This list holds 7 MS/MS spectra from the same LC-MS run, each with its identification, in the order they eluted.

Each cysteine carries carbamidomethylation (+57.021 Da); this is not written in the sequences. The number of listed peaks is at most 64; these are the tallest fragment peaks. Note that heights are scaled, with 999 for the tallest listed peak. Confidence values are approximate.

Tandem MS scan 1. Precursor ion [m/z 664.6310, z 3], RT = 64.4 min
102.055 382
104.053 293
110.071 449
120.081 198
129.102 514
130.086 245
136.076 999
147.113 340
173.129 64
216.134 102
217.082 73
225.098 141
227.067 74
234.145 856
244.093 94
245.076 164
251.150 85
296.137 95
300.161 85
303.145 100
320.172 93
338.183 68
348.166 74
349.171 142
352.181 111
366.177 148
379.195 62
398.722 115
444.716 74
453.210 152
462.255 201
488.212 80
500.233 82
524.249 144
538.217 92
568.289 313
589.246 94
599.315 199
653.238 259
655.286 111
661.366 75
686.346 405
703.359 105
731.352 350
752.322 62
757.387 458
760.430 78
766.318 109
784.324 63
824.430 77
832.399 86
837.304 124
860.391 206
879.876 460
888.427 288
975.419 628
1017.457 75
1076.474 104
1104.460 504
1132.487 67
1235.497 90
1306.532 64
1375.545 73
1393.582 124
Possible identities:
* YRTFYEDEMASHLDSK: 99%
Monoisotopic mass: 1990.8731 Da
Protein's organism: Homo sapiens
Identified fragments:
m/z 102.055: imm E
m/z 104.053: imm M
m/z 110.071: imm H
m/z 120.081: imm F
m/z 129.102: y1-H2O
m/z 130.086: y1-NH3
m/z 136.076: imm Y
m/z 147.113: y1
m/z 216.134: y2-H2O
m/z 217.082: internal-ED-CO
m/z 225.098: internal-SH
m/z 227.067: internal-ED-H2O
m/z 234.145: y2
m/z 245.076: internal-ED
m/z 251.150: internal-HL
m/z 296.137: internal-ASH
m/z 300.161: y5^2
m/z 303.145: b2-NH3
m/z 320.172: b2
m/z 338.183: internal-SHL
m/z 349.171: y3
m/z 366.177: b5^2
m/z 379.195: y7^2
m/z 444.716: y8^2
m/z 453.210: internal-SHLD
m/z 462.255: y4
m/z 488.212: b7^2
m/z 500.233: y9-H2O^2
m/z 568.289: b4
m/z 599.315: y5
m/z 686.346: y6
m/z 703.359: a5
m/z 731.352: b5
m/z 757.387: y7
m/z 832.399: a6
m/z 860.391: b6
m/z 879.876: b14^2
m/z 888.427: y8
m/z 975.419: b7
m/z 1017.457: y9
m/z 1076.474: a8
m/z 1104.460: b8
m/z 1132.487: y10
m/z 1235.497: b9
m/z 1306.532: b10
m/z 1375.545: b11-H2O
m/z 1393.582: b11

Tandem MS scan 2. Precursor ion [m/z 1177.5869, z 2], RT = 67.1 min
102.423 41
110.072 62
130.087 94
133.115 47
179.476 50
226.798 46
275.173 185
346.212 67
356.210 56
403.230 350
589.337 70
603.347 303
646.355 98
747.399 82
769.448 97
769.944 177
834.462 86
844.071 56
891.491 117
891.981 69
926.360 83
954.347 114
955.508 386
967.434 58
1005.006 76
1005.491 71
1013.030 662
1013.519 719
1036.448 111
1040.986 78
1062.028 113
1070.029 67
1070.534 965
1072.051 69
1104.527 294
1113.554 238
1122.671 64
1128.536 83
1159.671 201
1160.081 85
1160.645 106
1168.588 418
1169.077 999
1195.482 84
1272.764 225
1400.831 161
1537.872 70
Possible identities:
* VDN(deam)DENEHQLSLRTVSLGAGAK: 95%
Monoisotopic mass: 2353.1510 Da
Protein's organism: Homo sapiens
Identified fragments:
m/z 110.072: imm H
m/z 130.087: y1-NH3
m/z 275.173: y3
m/z 346.212: y4
m/z 403.230: y5
m/z 603.347: y7
m/z 769.448: y15^2
m/z 769.944: y15^2 13C
m/z 954.347: b8
m/z 955.508: y18^2
m/z 1013.030: y19^2
m/z 1062.028: y20-NH3^2
m/z 1070.534: y20^2
m/z 1104.527: b21^2
m/z 1159.671: y12
m/z 1168.588: precursor-H2O^2
m/z 1169.077: precursor-NH3^2
m/z 1195.482: b10
m/z 1272.764: y13
m/z 1400.831: y14
m/z 1537.872: y15

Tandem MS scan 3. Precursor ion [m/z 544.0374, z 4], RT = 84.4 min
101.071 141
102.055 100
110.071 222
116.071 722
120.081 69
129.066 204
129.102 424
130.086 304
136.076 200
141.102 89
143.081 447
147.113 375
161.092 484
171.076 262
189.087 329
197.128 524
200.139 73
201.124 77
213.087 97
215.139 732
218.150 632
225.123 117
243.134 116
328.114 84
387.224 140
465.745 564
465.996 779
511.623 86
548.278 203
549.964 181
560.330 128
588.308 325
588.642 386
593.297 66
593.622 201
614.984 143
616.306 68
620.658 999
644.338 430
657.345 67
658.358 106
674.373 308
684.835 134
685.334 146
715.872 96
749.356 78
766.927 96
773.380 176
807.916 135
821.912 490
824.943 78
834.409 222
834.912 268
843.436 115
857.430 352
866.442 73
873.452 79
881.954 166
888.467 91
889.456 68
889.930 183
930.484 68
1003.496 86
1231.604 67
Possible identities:
* EIAPDDYERINRQLIEAK: 90%
Monoisotopic mass: 2172.1175 Da
Protein's organism: Homo sapiens
Identified fragments:
m/z 101.071: imm Q
m/z 102.055: a1
m/z 129.102: y1-H2O
m/z 130.086: y1-NH3
m/z 136.076: imm Y
m/z 147.113: y1
m/z 200.139: y2-H2O
m/z 201.124: y2-NH3
m/z 215.139: a2
m/z 218.150: y2
m/z 225.123: b2-H2O
m/z 243.134: b2
m/z 328.114: internal-PDD
m/z 465.745: y15^4
m/z 465.996: y15^4 13C
m/z 511.623: y12^3
m/z 549.964: y13^3
m/z 588.308: y14^3
m/z 588.642: y14^3 13C
m/z 620.658: y15^3
m/z 644.338: y16^3
m/z 766.927: y12^2
m/z 857.430: b14^2
m/z 873.452: y14-NH3^2
m/z 881.954: y14^2
m/z 930.484: y15^2
Apparently also in the isolation window: STSTQGLEHDLDDVNARWK, 4+, precursor 543.76. Ions: b2 189.087, y4 560.330, y5 674.373, y7 888.467, y8 1003.496, y10 1231.604

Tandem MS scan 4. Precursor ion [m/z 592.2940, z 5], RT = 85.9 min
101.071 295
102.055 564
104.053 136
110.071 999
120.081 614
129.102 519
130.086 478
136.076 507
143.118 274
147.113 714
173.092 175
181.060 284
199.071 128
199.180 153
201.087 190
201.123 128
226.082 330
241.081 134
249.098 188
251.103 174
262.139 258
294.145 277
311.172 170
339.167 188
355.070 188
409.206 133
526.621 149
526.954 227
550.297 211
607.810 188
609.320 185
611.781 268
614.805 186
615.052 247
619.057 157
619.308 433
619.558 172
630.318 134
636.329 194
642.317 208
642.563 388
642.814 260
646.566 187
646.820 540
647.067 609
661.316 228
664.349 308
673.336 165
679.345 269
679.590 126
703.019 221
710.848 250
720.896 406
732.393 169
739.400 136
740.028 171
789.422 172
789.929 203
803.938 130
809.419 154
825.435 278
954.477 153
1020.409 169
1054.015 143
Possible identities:
* ENLQHTQAEEEAHLLTQQRLYYDK: 90%
Monoisotopic mass: 2956.4315 Da
Protein's organism: Homo sapiens
Identified fragments:
m/z 101.071: imm Q
m/z 102.055: a1
m/z 110.071: imm H
m/z 129.102: y1-H2O
m/z 130.086: y1-NH3
m/z 136.076: imm Y
m/z 147.113: y1
m/z 226.082: b2-H2O
m/z 262.139: y2
m/z 339.167: b3-H2O
m/z 526.621: y12^3
m/z 526.954: y12^3 13C
m/z 550.297: y13^3
m/z 607.810: y9^2
m/z 636.329: y15^3
m/z 664.349: y10^2
m/z 679.345: y16^3
m/z 703.019: y17^3
m/z 720.896: y11^2
m/z 789.422: y12^2
m/z 789.929: y12^2 13C
m/z 1054.015: y17^2

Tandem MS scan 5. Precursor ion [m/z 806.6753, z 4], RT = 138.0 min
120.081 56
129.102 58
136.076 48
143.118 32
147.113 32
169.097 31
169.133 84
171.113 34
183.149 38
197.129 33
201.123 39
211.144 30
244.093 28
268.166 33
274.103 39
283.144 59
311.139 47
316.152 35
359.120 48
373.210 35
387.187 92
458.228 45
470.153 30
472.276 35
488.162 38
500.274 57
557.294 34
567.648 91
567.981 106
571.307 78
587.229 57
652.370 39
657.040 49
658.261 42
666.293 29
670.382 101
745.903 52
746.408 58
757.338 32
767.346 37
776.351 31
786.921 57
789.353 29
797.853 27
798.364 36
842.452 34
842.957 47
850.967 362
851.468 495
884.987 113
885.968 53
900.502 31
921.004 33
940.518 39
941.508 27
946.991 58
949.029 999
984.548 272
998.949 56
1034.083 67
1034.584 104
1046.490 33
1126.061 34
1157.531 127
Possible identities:
* LSDALAVEDDQVAPVPLNVVETSSSVRERK: 90%
Monoisotopic mass: 3222.6732 Da
Protein's organism: Homo sapiens
Identified fragments:
m/z 129.102: y1-H2O
m/z 143.118: internal-AV-CO
m/z 147.113: y1
m/z 169.097: internal-AP
m/z 169.133: internal-PV-CO
m/z 171.113: internal-AV
m/z 183.149: internal-PL-CO
m/z 197.129: internal-PV
m/z 201.123: b2
m/z 211.144: internal-PL
m/z 244.093: internal-DQ
m/z 268.166: internal-VAP
m/z 274.103: internal-SDA
m/z 316.152: b3
m/z 359.120: internal-DDQ
m/z 387.187: b4
m/z 472.276: a5
m/z 488.162: internal-EDDQ
m/z 500.274: b5
m/z 567.648: y15^3
m/z 567.981: y15^3 13C
m/z 571.307: b6
m/z 652.370: b7-H2O
m/z 670.382: b7
m/z 745.903: y13^2
m/z 746.408: y13^2 13C
m/z 842.452: y15-NH3^2
m/z 842.957: y15-NH3^2 13C
m/z 850.967: y15^2
m/z 851.468: y15^2 13C
m/z 900.502: y16^2
m/z 940.518: y17-NH3^2
m/z 949.029: y17^2
m/z 984.548: y18^2
m/z 1034.083: y19^2
m/z 1034.584: y19^2 13C
m/z 1157.531: b11

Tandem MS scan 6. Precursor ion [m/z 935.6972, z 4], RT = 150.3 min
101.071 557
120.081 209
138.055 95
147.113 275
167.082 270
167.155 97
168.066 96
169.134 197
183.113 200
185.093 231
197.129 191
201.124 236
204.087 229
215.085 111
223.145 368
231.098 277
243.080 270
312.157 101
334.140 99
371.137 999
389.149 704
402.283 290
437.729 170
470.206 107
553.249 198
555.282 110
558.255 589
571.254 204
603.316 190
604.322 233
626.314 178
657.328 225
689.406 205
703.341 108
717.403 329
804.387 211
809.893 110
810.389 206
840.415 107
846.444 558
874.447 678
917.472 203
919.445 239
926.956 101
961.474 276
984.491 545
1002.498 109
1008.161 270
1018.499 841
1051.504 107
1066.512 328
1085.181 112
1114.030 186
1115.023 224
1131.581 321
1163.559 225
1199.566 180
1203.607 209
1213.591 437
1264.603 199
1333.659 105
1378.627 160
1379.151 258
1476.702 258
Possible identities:
* EMQVTEAPVTQEAVN(deam)GHGALEVDMALGSPEMDVRK: 90%
Monoisotopic mass: 3738.7539 Da
Protein's organism: Homo sapiens
Identified fragments:
m/z 101.071: imm Q
m/z 147.113: y1
m/z 243.080: b2-H2O
m/z 371.137: b3-H2O
m/z 389.149: b3
m/z 402.283: y3
m/z 437.729: y7^2
m/z 470.206: b4-H2O
m/z 555.282: internal-PVTQE
m/z 571.254: b5-H2O
m/z 626.314: internal-PVTQEA
m/z 874.447: y7
m/z 961.474: y8
m/z 984.491: y28^3
m/z 1008.161: y29^3
m/z 1018.499: y9
m/z 1114.030: y21^2
m/z 1131.581: y10
m/z 1163.559: y22^2
m/z 1333.659: y12

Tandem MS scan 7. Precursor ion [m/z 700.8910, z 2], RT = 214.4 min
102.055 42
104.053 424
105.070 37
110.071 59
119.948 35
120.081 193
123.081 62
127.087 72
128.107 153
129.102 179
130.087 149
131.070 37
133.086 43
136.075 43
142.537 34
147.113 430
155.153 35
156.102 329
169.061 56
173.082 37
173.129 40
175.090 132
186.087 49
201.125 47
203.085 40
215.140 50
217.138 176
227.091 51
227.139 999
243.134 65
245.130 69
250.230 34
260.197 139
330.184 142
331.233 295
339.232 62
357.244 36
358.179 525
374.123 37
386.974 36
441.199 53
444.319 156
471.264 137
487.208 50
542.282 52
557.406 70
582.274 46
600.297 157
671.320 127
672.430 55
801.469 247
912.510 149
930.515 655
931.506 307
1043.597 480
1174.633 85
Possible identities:
* (ac)-LAMLEEDLLALK: 99%
Monoisotopic mass: 1399.7633 Da
Protein's organism: Homo sapiens
Identified fragments:
m/z 102.055: imm E
m/z 104.053: imm M
m/z 128.107: a1
m/z 129.102: y1-H2O
m/z 130.087: y1-NH3
m/z 147.113: y1
m/z 156.102: b1
m/z 175.090: internal-AM-CO
m/z 203.085: internal-AM
m/z 215.140: internal-LE-CO
m/z 217.138: internal-ML-CO
m/z 227.139: b2
m/z 243.134: internal-LE
m/z 245.130: internal-ML
m/z 260.197: y2
m/z 330.184: a3
m/z 331.233: y3
m/z 358.179: b3
m/z 444.319: y4
m/z 471.264: b4
m/z 557.406: y5
m/z 672.430: y6
m/z 801.469: y7
m/z 912.510: y8-H2O
m/z 930.515: y8
m/z 1043.597: y9
m/z 1174.633: y10

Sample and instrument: This one is from Homo sapiens. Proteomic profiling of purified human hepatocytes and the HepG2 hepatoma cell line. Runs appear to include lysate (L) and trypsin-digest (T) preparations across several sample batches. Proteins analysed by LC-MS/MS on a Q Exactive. The sample: method: Q Exactive, LC-MS/MS. Protease used: trypsin. The spectra were recorded with HCD fragmentation.